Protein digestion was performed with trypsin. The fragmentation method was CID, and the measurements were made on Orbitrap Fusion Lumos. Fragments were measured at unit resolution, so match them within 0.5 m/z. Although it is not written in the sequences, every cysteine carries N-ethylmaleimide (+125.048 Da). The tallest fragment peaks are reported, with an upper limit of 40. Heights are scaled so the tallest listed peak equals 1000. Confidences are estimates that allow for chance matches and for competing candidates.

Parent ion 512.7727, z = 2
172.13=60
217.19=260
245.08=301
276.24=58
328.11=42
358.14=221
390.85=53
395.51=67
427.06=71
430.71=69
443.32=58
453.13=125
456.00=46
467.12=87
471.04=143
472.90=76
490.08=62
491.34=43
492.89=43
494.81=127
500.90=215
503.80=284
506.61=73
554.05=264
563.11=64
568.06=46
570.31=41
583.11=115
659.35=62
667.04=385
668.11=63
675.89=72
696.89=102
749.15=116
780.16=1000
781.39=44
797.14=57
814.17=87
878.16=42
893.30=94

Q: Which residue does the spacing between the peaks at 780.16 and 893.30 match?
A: The residue mass of leucine or isoleucine (L/I) is 113.08, which matches the gap of 113.14.

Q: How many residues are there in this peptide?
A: 8 amino acid residues.

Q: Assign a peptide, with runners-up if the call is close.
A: MLLIYDEK (confidence 0.99)

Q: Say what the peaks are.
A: 245.08 b2+, 358.14 b3+, 453.13 b4-H2O+, 471.04 b4+, 503.80 parent-H2O++, 554.05 y4+, 667.04 y5+, 668.11 y5+ 13C, 749.15 b6+, 780.16 y6+, 878.16 b7+, 893.30 y7+

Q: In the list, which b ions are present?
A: b2, b3, b4, b6 and b7.

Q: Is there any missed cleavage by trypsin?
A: Zero missed sites.